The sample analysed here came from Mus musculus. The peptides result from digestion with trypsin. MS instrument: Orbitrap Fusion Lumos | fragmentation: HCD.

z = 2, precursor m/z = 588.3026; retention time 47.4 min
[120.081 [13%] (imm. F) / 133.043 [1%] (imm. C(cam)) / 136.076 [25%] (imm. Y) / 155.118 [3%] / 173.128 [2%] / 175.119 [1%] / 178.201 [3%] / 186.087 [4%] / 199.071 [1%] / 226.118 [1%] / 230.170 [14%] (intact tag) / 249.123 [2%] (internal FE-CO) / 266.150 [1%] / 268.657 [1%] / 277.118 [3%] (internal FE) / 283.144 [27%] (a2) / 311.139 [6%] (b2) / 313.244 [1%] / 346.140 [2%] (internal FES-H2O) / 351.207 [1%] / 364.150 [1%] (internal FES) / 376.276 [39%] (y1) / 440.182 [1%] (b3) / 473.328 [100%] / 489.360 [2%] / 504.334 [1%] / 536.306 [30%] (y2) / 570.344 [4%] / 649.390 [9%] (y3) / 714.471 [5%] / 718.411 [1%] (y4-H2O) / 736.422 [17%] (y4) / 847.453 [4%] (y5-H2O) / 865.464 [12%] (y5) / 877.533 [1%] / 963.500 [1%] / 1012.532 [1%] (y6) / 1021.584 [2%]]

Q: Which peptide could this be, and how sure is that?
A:
* YFESLC(cam)K(tmt) (high, 99%)

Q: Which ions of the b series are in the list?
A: b2 and b3.